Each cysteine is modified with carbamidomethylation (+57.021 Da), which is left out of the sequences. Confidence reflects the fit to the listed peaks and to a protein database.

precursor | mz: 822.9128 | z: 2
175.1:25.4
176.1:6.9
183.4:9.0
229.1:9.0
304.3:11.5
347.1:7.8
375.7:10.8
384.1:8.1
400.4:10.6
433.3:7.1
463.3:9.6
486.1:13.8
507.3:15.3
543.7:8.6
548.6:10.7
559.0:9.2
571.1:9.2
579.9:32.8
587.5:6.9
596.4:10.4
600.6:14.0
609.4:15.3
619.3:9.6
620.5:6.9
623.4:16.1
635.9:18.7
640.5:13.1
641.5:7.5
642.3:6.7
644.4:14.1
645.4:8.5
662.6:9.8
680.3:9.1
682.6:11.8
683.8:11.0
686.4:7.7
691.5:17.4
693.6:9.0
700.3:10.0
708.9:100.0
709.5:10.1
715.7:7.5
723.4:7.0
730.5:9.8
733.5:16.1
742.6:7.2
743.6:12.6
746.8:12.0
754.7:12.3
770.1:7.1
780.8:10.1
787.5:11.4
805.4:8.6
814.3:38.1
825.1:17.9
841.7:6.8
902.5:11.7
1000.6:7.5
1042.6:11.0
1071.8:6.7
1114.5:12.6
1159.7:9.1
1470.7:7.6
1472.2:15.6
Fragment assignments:
175.1,y1
304.3,y2
644.4,y5
743.6,y6
579.9,y10^2
708.9,y12^2
229.1,b2
787.5,b7
902.5,b8
1470.7,b13
571.1,y10-H2O^2
814.3,p-H2O^2
Putative IDs: {"LDEEGSRDVQVIER": 0.99}
Elemental formula: C67H113N21O27
Explained intensity: 34%
Backbone bonds with an ion: 7 of 13
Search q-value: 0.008
Protein match: Ubiquinone biosynthesis protein, putative 2-polyprenylphenol 6-hydroxylase (ubiB, A0A2N9ALX5)
Residues: 479-492
Organism: Methylorubrum extorquens
Residues the ladder does not order: L1-D2, G5-R7, Q10-I12

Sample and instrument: organism=Methylorubrum extorquens PA1. The sample: strain: PA1; material: bacterial cells. Enzymatic digestion was performed using trypsin. Peptides were fragmented with HCD and the spectra were recorded on Orbitrap Fusion. The fragment scans are low resolution (about ±0.5 m/z).